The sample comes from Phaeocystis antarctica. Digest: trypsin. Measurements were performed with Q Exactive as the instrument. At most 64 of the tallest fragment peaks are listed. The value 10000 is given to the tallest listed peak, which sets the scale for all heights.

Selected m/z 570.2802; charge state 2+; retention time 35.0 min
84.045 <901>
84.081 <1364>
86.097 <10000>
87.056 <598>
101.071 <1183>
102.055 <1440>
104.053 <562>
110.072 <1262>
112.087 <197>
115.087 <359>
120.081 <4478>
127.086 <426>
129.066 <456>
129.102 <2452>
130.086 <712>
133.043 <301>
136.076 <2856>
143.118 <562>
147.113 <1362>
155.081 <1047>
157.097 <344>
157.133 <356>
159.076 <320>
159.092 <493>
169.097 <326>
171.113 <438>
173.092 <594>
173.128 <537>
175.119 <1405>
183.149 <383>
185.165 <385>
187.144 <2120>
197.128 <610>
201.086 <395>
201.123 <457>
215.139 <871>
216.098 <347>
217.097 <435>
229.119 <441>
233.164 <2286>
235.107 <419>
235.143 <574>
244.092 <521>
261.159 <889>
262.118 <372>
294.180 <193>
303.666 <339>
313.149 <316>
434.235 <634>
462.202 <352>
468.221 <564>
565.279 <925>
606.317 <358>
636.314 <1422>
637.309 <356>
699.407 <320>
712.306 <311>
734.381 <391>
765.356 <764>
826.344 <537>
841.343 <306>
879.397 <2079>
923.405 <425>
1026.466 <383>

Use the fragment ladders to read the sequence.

Precursor record: m/z 570.2802 | charge 2+ | neutral mass 1138.546 Da.

We read the y series from the C-terminus, starting from water plus a proton (19.018):
y1 175.119: +156.101 = R
y? 434.235: +259.116 = possibly C(+57.02) + V, or K + M, or M + Q (order not shown)
y? 565.279: +131.044 = M
y? 636.314: +71.035 = A
y? 765.356: +129.042 = E
y? 879.397: +114.041 = N
y? 1026.466: +147.069 = F
Final y -> MH+: 113.09 = L/I

Combined: LFNEAM[gap 259.116]R. These steps give only the mass of each gap. I and L are not distinguished.

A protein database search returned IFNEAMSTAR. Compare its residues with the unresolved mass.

The gap of 259.116 is STA, calculated 259.117.
Its calculated mass is 1138.544 Da, and the precursor gives 1138.546.

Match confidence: 99%
Explained peaks:
m/z 175.119: y1
m/z 434.235: y4
m/z 565.279: y5
m/z 636.314: y6
m/z 765.356: y7
m/z 879.397: y8
m/z 1026.466: y9
m/z 261.159: b2
m/z 233.164: a2
m/z 155.081: internal-TA-H2O
m/z 173.092: internal-TA
m/z 201.086: internal-EA
m/z 216.098: internal-NE-CO
m/z 244.092: internal-NE
m/z 262.118: internal-FN
m/z 84.045: immonium E-H2O
m/z 86.097: immonium L/I
m/z 87.056: immonium N
m/z 102.055: immonium E
m/z 104.053: immonium M
m/z 112.087: immonium R-NH3
m/z 120.081: immonium F